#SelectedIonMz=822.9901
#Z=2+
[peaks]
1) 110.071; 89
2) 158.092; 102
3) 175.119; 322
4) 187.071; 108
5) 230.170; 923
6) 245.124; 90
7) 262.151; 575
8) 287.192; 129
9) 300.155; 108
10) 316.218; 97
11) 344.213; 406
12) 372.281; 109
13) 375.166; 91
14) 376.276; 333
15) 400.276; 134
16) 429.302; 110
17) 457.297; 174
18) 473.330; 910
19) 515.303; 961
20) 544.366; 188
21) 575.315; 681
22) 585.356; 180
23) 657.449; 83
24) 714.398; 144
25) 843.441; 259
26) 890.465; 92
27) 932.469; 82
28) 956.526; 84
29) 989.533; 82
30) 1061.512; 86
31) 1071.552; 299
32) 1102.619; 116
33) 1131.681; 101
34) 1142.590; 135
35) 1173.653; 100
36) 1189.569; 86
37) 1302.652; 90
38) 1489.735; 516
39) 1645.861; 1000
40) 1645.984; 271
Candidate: [TMT6plex]-GLDPYNVLAPK[TMT6plex], 99%
Molecular formula: C71[13C]8H127N15[15N]2O20 | Calculated monoisotopic mass: 1643.9652 Da | Species: Homo sapiens | Residues whose order the peaks leave open: P4-V7
Ion assignments: [(230.170, "intact tag"), (287.192, "b1+"), (372.281, "a2+"), (375.166, "internal PYN"), (376.276, "y1+"), (400.276, "b2+"), (473.330, "y2+"), (515.303, "b3+"), (544.366, "y3+"), (657.449, "y4+")]

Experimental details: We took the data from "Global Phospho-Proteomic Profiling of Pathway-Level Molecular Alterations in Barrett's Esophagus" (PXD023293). The material is from Homo sapiens. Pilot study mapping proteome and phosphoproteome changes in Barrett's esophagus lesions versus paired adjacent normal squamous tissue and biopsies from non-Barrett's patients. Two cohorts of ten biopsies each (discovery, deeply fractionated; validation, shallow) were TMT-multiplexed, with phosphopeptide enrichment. Recorded for this sample: material: esophageal biopsy; multiplexed: Barrett's esophagus, paired adjacent normal and non-Barrett's control biopsies. Digestion protease: trypsin. MS instrument: Q Exactive HF-X. Charge deconvolution was applied to those fragments whose charge was readable.